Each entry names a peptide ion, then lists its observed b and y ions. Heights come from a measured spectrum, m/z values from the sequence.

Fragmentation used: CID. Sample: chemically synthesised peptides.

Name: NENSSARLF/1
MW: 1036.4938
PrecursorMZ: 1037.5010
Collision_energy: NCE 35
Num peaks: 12
358.136 1 b3
435.271 3 y3
445.168 7 b4
506.309 5 y4
532.200 3 b5
593.341 9 y5
603.237 4 b6
680.373 7 y6
759.338 62 b7
794.416 100 y7
872.422 31 b8
923.458 5 y8

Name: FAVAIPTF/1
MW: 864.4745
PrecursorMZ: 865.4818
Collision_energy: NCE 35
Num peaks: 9
318.181 7 b3
364.187 30 y3
389.218 23 b4
477.271 4 y4
502.302 100 b5
548.308 2 y5
599.355 3 b6
647.376 1 y6
700.403 4 b7

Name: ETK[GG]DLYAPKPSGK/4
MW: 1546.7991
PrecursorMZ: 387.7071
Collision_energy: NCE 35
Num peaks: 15
204.134 2 y2
228.806 3 y7+++
283.161 18 y8+++
291.166 2 y3
307.187 24 y6++
320.855 6 y9+++
342.706 60 y7++
359.198 3 y10+++
424.237 100 y8++
439.910 4 y11+++
480.779 5 y9++
516.753 1 b8++
538.293 6 y10++
613.367 2 y6
684.404 4 y7

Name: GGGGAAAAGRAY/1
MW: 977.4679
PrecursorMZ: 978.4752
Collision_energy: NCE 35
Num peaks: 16
300.130 2 b5
371.167 9 b6
409.219 3 y3
442.204 12 b7
466.241 5 y4
513.242 13 b8
537.278 11 y5
570.263 5 b9
608.315 10 y6
679.352 11 y7
726.364 100 b10
750.389 7 y8
797.401 30 b11
807.411 5 y9
864.432 13 y10
921.454 2 y11

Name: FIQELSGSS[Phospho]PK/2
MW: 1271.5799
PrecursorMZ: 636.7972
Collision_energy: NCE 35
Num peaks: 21
244.166 37 y2
261.160 37 b2
278.112 2 y5++
378.170 5 y7++
389.218 43 b3
411.164 4 y3
442.692 4 y8++
498.196 54 y4
506.721 100 y9++
518.261 39 b4
555.217 2 y5
631.345 3 b5
642.249 4 y6
718.377 2 b6
755.333 23 y7
862.430 9 b8
884.376 15 y8
1012.435 25 y9
1029.429 16 b9
1125.519 3 y10
1126.482 8 b10

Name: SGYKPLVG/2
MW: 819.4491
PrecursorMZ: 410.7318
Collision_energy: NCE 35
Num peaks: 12
145.061 2 b2
175.108 8 y2
308.124 4 b3
323.682 3 b6++
338.705 4 y6++
367.216 1 y7++
373.216 100 b7++
385.245 2 y4
513.340 7 y5
646.356 48 b6
676.403 8 y6
745.424 7 b7